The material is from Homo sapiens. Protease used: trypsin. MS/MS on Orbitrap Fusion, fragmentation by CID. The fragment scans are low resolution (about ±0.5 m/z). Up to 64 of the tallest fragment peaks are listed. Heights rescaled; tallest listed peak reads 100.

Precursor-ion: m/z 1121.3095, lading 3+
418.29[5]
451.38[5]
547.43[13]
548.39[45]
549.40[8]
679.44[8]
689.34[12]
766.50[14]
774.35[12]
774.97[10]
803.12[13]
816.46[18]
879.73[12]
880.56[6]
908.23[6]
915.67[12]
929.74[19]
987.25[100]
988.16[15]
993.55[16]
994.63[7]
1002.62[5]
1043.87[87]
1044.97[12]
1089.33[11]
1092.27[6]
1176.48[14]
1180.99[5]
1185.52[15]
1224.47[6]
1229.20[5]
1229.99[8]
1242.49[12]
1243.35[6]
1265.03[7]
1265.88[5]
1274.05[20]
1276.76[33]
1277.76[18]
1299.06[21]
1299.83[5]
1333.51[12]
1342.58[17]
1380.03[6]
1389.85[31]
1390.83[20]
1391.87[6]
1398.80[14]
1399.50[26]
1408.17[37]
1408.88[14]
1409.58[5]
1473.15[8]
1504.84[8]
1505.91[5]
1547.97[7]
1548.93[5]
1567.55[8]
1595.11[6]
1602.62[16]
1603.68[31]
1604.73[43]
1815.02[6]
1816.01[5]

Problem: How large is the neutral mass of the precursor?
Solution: The value is 3360.907 Da, the product of (m/z − 1.00728) and 3.

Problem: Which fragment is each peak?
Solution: y1 +K(tmtpro) 451.38; y2 +P 548.39; y3 +M 679.44; y4 +S 766.50; y6 +NL 993.55; y9 +PSV 1276.76; y10 +L 1389.85; y11 +D 1504.84; y14(2+) +PGV 879.73; y15 +G 1815.02; y15(2+) 908.23; y17(2+) +LK(tmtpro) 1180.99; y18(2+) +S 1224.47; y19(2+) +V 1274.05; y21(2+) +PD 1380.03; y23(2+) +EG 1473.15; b1 +(tmtpro)-L 418.29; b2 +E 547.43; b5 +GPD 816.46; b6 +V 915.67; b7 +S 1002.62; b9 +LK(tmtpro) 1547.97; b9(2+) 774.35; b13(2+) 929.74; b14(2+) +D 987.25; b15(2+) +L 1043.87; b16(2+) +P 1092.27; b18(2+) +SV 1185.52; b19(2+) +N 1242.49; b20(2+) +L 1299.06; b21(2+) +S 1342.58; b18-H2O(2+) 1176.48; b21-H2O(2+) 1333.51; b22-H2O(2+) 1398.80; y22-H2O(2+) or b22-NH3(2+) 1399.50; b22(2+) or y22(2+) 1408.17; y2 13C 549.40; y6 13C 994.63; y9 13C 1277.76; y10 13C 1390.83; y11 13C 1505.91; b9 13C 1548.93; y15 13C 1816.01

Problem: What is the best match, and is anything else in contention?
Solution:
1) (tmtpro)-LEGPDVSLK(tmtpro)GPGVDLPSVNLSMPK(tmtpro) [0.99]